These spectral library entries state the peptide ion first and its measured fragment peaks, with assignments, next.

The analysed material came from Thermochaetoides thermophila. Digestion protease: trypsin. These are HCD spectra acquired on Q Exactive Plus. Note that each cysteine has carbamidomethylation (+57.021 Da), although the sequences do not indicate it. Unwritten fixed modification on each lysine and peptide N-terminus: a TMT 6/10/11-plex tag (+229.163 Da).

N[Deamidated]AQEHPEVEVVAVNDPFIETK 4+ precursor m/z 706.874
120.080 49 imm(F)
143.117 29 internal-VA-CO
171.113 42 internal-VA
173.466 191
185.091 29
196.060 40
214.118 35 internal-VN
217.133 214 internal-PF-CO
230.077 58 internal-ND
230.170 68 intact tag
243.133 41 internal-IE
245.128 197 internal-PF
329.145 60 internal-AQE
345.196 100 b1
358.212 54 internal-PFI
360.154 42 internal-DPF
376.275 222 y1
400.181 48 internal-AVND
405.699 37 b5²⁺
455.213 33 internal-PEVE
477.322 523 y2
482.288 111 y6²⁺
487.253 28 internal-PFIE
512.263 31
518.747 152 b7²⁺
554.283 111 internal-PEVEV
568.281 198 b8²⁺
588.354 143 y3-H2O
605.362 41
606.365 988 y3
618.806 39
619.304 41
621.307 77
632.300 33
632.803 768 b9²⁺
653.349 36 internal-PEVEVV
653.657 46
668.339 139
673.333 115 b4
681.836 51
682.337 999 b10²⁺
701.438 48 y4-H2O
717.875 42
718.375 48
718.446 32
719.449 507 y4
722.864 47 b11-H2O²⁺
724.383 32
731.370 36
731.871 792 b11²⁺
766.888 33
767.389 810 b12²⁺
782.399 48 a5
810.392 321 b5
816.924 114 b13²⁺
866.517 206 y5
873.944 65 b14²⁺
922.948 104 b15-NH3²⁺
931.458 362 b15²⁺
963.570 252 y6
1135.550 31 b8
1192.648 28 y8
1264.590 30 b9
1462.730 28 b11
Probability correct: 98%